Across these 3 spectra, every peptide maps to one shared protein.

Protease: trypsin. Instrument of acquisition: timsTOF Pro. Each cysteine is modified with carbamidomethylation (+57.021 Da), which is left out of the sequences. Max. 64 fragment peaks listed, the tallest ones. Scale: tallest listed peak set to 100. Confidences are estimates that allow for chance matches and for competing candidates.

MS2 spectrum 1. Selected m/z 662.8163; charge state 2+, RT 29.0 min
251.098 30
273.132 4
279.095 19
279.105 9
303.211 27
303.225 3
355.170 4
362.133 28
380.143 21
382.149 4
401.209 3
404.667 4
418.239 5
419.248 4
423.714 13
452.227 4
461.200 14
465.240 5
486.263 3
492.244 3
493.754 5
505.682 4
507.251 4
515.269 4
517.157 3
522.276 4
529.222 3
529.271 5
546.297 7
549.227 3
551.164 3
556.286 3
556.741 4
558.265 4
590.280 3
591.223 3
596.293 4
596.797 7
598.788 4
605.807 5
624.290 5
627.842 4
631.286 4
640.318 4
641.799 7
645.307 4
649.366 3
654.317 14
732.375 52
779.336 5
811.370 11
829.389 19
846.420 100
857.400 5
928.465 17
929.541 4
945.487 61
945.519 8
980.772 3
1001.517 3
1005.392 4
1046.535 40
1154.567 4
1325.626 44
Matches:
- DYTVNWQDKR (very high)
Annotation:
251.098 30 a_2+
273.132 4 ?
279.095 19 b_2+
279.105 9 ?
303.211 27 y_2+
303.225 3 ?
355.170 4 ?
362.133 28 b_3-H2O+
380.143 21 b_3+
382.149 4 ?
401.209 3 y_3-NH3+
404.667 4 ?
418.239 5 y_3+
419.248 4 ?
423.714 13 y_6++
452.227 4 ?
461.200 14 b_4-H2O+
465.240 5 ?
486.263 3 ?
492.244 3 ?
493.754 5 ?
505.682 4 ?
507.251 4 ?
515.269 4 ?
517.157 3 ?
522.276 4 ?
529.222 3 ?
529.271 5 y_4-NH3+
546.297 7 y_4+
549.227 3 ?
551.164 3 ?
556.286 3 ?
556.741 4 ?
558.265 4 int WQDK
590.280 3 ?
591.223 3 ?
596.293 4 y_9-H2O++
596.797 7 ?
598.788 4 ?
605.807 5 ?
624.290 5 ?
627.842 4 ?
631.286 4 ?
640.318 4 ?
641.799 7 ?
645.307 4 ?
649.366 3 ?
654.317 14 ?
732.375 52 y_5+
779.336 5 b_6+
811.370 11 ?
829.389 19 y_6-NH3+
846.420 100 y_6+
857.400 5 ?
928.465 17 y_7-NH3+
929.541 4 ?
945.487 61 y_7+
945.519 8 ?
980.772 3 ?
1001.517 3 ?
1005.392 4 b_8-NH3+
1046.535 40 y_8+
1154.567 4 ?
1325.626 44 ?

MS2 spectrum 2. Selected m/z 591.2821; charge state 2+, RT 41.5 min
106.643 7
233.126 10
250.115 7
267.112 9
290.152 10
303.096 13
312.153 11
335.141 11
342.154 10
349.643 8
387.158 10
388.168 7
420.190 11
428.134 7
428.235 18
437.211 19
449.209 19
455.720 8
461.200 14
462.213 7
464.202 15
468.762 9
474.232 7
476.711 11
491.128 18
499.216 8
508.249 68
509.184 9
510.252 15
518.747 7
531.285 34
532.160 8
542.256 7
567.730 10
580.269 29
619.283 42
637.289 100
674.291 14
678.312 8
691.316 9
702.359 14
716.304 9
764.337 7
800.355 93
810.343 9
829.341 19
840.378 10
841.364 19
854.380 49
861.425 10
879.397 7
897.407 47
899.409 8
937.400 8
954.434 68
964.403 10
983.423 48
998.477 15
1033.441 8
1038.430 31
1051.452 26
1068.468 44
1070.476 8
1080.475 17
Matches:
- LNGPYEAFDR (very high)
Annotation:
106.643 7 ?
233.126 10 ?
250.115 7 ?
267.112 9 ?
290.152 10 ?
303.096 13 ?
312.153 11 ?
335.141 11 ?
342.154 10 ?
349.643 8 ?
387.158 10 ?
388.168 7 ?
420.190 11 y_3-NH3+
428.134 7 ?
428.235 18 ?
437.211 19 y_3+
449.209 19 y_7++
455.720 8 ?
461.200 14 int PYEA
462.213 7 ?
464.202 15 ?
468.762 9 ?
474.232 7 ?
476.711 11 ?
491.128 18 ?
499.216 8 ?
508.249 68 y_4+
509.184 9 ?
510.252 15 ?
518.747 7 ?
531.285 34 ?
532.160 8 ?
542.256 7 ?
567.730 10 ?
580.269 29 ?
619.283 42 y_5-H2O+
637.289 100 y_5+
674.291 14 ?
678.312 8 ?
691.316 9 ?
702.359 14 ?
716.304 9 ?
764.337 7 ?
800.355 93 y_6+
810.343 9 ?
829.341 19 ?
840.378 10 ?
841.364 19 ?
854.380 49 ?
861.425 10 ?
879.397 7 y_7-H2O+
897.407 47 y_7+
899.409 8 ?
937.400 8 y_8-NH3+
954.434 68 y_8+
964.403 10 ?
983.423 48 ?
998.477 15 ?
1033.441 8 ?
1038.430 31 ?
1051.452 26 y_9-NH3+
1068.468 44 y_9+
1070.476 8 ?
1080.475 17 ?

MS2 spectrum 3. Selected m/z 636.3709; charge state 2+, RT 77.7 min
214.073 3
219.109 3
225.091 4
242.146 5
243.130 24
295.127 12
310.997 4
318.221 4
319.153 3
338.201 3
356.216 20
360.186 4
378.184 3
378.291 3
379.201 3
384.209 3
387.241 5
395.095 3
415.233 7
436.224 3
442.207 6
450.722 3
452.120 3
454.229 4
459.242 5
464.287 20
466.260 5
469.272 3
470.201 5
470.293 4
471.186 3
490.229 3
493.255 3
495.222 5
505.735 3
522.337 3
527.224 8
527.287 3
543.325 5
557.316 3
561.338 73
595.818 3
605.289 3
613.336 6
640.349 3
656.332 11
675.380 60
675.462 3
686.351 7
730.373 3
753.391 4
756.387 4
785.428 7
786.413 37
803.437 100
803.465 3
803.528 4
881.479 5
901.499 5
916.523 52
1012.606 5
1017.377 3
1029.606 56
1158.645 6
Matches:
- LELIQNPFGLK (very high)
Annotation:
214.073 3 ?
219.109 3 ?
225.091 4 ?
242.146 5 ?
243.130 24 b_2+
295.127 12 ?
310.997 4 ?
318.221 4 ?
319.153 3 ?
338.201 3 ?
356.216 20 b_3+
360.186 4 ?
378.184 3 ?
378.291 3 ?
379.201 3 ?
384.209 3 ?
387.241 5 ?
395.095 3 ?
415.233 7 int PFGL
436.224 3 ?
442.207 6 ?
450.722 3 ?
452.120 3 ?
454.229 4 ?
459.242 5 ?
464.287 20 y_4+
466.260 5 ?
469.272 3 int LIQN
470.201 5 ?
470.293 4 ?
471.186 3 ?
490.229 3 ?
493.255 3 ?
495.222 5 ?
505.735 3 ?
522.337 3 ?
527.224 8 ?
527.287 3 ?
543.325 5 ?
557.316 3 ?
561.338 73 y_5+
595.818 3 ?
605.289 3 ?
613.336 6 ?
640.349 3 ?
656.332 11 ?
675.380 60 y_6+
675.462 3 ?
686.351 7 ?
730.373 3 ?
753.391 4 ?
756.387 4 ?
785.428 7 ?
786.413 37 y_7-NH3+
803.437 100 y_7+
803.465 3 ?
803.528 4 ?
881.479 5 ?
901.499 5 ?
916.523 52 y_8+
1012.606 5 ?
1017.377 3 ?
1029.606 56 y_9+
1158.645 6 y_10+

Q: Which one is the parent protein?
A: alpha-glucosidase (LOC113068422, A0A6P6MKX0, Carassius auratus).